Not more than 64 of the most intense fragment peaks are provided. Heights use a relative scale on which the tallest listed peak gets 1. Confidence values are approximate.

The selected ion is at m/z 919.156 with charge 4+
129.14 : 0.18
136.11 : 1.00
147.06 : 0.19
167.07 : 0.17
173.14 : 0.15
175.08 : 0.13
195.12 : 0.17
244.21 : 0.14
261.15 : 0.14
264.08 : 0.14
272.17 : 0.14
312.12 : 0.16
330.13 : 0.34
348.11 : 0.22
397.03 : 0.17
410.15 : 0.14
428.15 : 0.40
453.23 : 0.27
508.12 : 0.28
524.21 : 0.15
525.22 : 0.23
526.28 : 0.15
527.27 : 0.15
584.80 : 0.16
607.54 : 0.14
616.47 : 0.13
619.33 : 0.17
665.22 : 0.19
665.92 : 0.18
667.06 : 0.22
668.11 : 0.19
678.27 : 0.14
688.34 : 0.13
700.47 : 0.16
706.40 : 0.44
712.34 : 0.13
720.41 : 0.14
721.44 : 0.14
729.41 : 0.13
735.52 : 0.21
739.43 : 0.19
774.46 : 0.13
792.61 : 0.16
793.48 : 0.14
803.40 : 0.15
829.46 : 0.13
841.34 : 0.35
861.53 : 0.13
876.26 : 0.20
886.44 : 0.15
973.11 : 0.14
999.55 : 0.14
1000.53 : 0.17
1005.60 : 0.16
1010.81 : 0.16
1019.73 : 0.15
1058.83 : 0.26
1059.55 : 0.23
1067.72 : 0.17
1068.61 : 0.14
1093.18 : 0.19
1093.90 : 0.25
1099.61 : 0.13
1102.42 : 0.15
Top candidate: unknown

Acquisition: Material from Mus musculus was analysed. Spectrometer: Orbitrap Fusion Lumos. Fragment masses are of low resolution, good to about 0.5 m/z.